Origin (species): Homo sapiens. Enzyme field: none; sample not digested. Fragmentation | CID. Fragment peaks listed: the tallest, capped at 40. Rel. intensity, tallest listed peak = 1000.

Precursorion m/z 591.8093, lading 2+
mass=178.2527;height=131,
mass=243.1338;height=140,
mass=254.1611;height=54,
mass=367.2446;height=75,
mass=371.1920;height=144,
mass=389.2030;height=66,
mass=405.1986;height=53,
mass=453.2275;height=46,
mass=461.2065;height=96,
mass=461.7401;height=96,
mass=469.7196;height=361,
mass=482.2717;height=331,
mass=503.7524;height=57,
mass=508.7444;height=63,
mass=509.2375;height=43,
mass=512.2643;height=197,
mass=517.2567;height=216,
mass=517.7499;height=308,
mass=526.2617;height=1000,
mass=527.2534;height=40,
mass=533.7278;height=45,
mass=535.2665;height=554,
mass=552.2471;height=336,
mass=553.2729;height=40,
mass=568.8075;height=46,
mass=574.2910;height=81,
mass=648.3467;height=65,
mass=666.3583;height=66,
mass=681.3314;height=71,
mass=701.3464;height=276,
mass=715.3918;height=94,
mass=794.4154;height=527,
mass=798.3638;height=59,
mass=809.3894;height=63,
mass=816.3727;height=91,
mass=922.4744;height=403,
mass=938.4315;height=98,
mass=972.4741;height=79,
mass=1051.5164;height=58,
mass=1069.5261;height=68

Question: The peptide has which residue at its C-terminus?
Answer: Leucine or isoleucine, symbol L/I.

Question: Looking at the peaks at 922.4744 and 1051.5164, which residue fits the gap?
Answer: For a gap of 129.0420, the match is glutamate (E), with residue mass 129.0426.

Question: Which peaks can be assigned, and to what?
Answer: {"243.13": "y(2)-H2O", "254.16": "int(PR)", "367.24": "b(3)", "371.19": "y(3)-H2O", "389.20": "y(3)", "453.23": "b(8)-NH3^2", "461.74": "b(8)^2", "482.27": "b(4)", "517.26": "y(4)", "517.75": "b(9)-NH3^2", "526.26": "b(9)^2", "535.27": "y(9)^2", "553.27": "int(PRDPS)", "648.35": "b(6)-H2O", "666.36": "b(6)", "681.33": "int(PRDPSQ)", "701.35": "y(6)", "794.42": "b(7)", "798.36": "y(7)-H2O", "816.37": "y(7)", "922.47": "b(8)", "972.47": "y(8)", "1051.52": "b(9)", "1069.53": "y(9)"}

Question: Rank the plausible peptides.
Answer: IPRDPSQQEL (confidence 0.99)